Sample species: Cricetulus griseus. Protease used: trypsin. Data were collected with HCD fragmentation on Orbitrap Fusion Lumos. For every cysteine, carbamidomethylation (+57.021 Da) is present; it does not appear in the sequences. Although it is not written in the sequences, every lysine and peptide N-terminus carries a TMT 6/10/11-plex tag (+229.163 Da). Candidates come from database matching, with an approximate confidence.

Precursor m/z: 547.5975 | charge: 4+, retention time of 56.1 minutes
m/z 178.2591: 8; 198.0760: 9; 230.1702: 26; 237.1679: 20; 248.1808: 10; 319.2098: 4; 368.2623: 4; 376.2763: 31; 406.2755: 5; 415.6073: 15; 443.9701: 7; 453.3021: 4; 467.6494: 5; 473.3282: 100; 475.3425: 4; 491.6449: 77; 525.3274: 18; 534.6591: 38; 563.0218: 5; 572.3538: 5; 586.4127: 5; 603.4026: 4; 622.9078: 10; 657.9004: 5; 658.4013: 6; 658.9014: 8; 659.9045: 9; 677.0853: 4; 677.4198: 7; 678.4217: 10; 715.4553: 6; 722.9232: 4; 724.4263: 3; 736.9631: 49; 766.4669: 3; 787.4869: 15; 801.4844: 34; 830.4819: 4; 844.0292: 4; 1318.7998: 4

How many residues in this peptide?
It contains 10 residues.

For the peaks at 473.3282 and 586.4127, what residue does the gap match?
Taking the difference yields 113.0845, in agreement with leucine or isoleucine (L/I), residue mass 113.0841.

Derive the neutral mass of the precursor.
2186.361 Da, from (m/z − 1.00728) × 4.

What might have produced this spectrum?
KKWNLDELPK
Estimated probability: 99%

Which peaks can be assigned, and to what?
cleaved tag (230.1702); y2²⁺ (237.1679); y1 (376.2763); b4³⁺ (415.6073); b5³⁺ (453.3021); y2 (473.3282); b6³⁺ (491.6449); b7³⁺ (534.6591); b8³⁺ (572.3538); y3 (586.4127); b4²⁺ (622.9078); y4 (715.4553); b6²⁺ (736.9631); b7²⁺ (801.4844); y5 (830.4819)

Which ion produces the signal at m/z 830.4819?
Identity of m/z 830.4819: y5 - the last 5 residues (DELPK), charge 1+.

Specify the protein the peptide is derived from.
Probable ATP-dependent RNA helicase DDX5 (Ddx5, G3HCT4), residues 44 to 53.

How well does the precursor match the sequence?
Taking 547.5972 as the calculated m/z, the error equals +0.5 ppm.

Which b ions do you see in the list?
b4, b5, b6, b7 and b8.